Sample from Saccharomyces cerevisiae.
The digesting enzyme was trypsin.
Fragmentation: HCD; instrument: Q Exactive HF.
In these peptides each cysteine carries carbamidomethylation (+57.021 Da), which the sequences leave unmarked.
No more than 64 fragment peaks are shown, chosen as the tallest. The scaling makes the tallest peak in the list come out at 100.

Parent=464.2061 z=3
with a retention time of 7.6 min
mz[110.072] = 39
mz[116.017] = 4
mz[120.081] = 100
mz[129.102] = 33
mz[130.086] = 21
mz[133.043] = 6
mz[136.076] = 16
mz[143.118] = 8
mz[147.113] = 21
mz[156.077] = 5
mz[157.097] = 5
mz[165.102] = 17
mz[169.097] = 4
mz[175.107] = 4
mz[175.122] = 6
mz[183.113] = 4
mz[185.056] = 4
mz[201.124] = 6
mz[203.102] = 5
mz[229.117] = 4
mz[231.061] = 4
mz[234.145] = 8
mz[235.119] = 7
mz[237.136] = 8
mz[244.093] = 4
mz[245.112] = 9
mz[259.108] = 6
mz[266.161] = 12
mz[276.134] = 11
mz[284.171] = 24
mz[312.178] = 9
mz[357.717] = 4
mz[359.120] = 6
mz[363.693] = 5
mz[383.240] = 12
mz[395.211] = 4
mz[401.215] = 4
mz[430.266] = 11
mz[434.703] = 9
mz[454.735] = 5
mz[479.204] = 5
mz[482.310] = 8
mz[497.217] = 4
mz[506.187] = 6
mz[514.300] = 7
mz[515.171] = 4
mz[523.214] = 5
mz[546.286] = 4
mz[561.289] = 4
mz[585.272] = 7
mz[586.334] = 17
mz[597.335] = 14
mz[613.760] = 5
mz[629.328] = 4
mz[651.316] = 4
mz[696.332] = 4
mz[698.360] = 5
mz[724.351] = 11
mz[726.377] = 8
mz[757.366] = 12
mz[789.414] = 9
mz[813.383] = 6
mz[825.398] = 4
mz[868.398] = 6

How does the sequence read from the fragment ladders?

A precursor at m/z 464.2061 with charge 3+ means a neutral mass of 1389.596 Da.

Starting from water plus a proton (19.018), the y series reads from the C-terminus:
y1 147.113: +128.095 = K
y2 284.171: +137.058 = H
y3 383.240: +99.069 = V
y4 482.310: +99.070 = V
y5 597.335: +115.025 = D
y6 757.366: +160.031 = C(+57.02)
Subtracting the last y ion from MH+: 633.24 = a gap that this step does not resolve

b series (read from the N-terminus; start 1.007, a proton):
b2 276.134: +275.127 = a gap (could be F + Q, or K + M(+15.99), in either order)
b4 506.187: +230.053 = perhaps D + D

Given the precursor mass, the b ion at 506.187 and the y ion at 757.366 break bonds that are 128.06 apart: Q

So far the sequence reads [275.127 Da][230.053 Da]QCDVVHK, with masses in place of the unread parts.

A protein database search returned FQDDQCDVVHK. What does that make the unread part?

275.127: FQ, 275.127 by calculation
230.053: DD, 230.054 by calculation
Whole peptide: calculated 1389.598 Da, measured 1389.596.

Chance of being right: 99%
Peak assignments:
110.072 → imm. H
120.081 → imm. F
129.102 → y_1-H2O
130.086 → y_1-NH3
133.043 → imm. C(cam)
147.113 → y_1
231.061 → DD internal
237.136 → VH internal
244.093 → QD internal
259.108 → b_2-NH3
266.161 → y_2-H2O
276.134 → b_2
284.171 → y_2
359.120 → QDD internal
383.240 → y_3
434.703 → y_7-NH3²⁺
482.310 → y_4
506.187 → b_4
597.335 → y_5
757.366 → y_6
868.398 → y_7-NH3